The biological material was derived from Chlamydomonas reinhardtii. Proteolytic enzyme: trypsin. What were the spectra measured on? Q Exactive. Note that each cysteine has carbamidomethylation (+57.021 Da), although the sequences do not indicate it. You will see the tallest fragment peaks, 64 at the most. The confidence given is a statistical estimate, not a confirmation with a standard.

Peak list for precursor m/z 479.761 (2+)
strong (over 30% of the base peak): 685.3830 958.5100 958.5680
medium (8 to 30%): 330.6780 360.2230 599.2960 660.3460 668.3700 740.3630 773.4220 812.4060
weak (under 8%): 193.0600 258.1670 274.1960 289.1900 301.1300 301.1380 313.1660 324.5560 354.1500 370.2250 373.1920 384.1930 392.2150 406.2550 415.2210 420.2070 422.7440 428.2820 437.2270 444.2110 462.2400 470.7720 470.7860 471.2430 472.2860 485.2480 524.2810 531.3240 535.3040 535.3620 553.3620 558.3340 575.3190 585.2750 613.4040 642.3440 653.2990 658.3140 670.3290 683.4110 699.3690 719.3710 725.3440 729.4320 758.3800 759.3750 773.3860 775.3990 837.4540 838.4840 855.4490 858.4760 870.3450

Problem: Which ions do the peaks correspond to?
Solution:
  289.1900 y(3) +AAK
  360.2230 y(4) +A
  660.3460 y(6) +HY
  330.6780 y(6)++
  773.4220 y(7) +L
  422.7440 y(8)++ +A
  599.2960 b(5)
  670.3290 b(6) +A
  812.4060 b(8) +AA
  653.2990 b(6)-NH3
  471.2430 parent-NH3++
  958.5100 parent
  485.2480 int. ALHY

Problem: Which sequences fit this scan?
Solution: NALHYAAAK 98%